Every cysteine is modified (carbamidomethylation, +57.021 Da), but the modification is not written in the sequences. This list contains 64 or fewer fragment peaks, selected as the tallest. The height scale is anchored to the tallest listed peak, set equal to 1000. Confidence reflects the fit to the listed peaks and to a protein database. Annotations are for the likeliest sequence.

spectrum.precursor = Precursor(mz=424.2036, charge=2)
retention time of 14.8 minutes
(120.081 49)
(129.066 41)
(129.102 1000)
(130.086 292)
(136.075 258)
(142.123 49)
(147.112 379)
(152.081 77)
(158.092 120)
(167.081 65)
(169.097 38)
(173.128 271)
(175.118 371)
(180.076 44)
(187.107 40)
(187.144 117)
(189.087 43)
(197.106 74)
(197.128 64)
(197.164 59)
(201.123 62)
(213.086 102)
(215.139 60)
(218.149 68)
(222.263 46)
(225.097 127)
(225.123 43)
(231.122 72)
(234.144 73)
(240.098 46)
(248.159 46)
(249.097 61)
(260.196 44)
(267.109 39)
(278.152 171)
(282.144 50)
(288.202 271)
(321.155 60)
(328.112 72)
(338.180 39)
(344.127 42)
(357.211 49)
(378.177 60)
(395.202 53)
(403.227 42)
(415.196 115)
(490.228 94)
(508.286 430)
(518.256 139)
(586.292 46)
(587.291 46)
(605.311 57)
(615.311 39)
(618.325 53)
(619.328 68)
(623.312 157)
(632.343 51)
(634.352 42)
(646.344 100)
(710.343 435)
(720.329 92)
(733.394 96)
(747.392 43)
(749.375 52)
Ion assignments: y1+ 175.118, y2+ 338.180, y3+ 395.202, y4+ 508.286, y5+ 623.312, y6+ 710.343, b2+ 225.097, y1-NH3+ 158.092, y2-NH3+ 321.155, y3-NH3+ 378.177, p-H2O++ 415.196, Y immonium 136.075
Ranked matches:
1. HSDLGYR	high, 99%
Molecular formula: C36H54N12O12
Theoretical neutral mass: 846.3984 Da
Mass error: -6.8 ppm
Share of listed intensity explained: 30%
Backbone bonds with an ion: 6 of 6
Protein's organism: Mus musculus
Precursor neutral mass: 846.393 Da
Specificity: one end was not made by the enzyme

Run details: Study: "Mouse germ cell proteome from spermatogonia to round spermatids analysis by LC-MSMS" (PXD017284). The sample is from Mus musculus. Sample details: material: male germ cells; fraction: fraction 1. Digestion protease: trypsin. Setup: Q Exactive HF, HCD.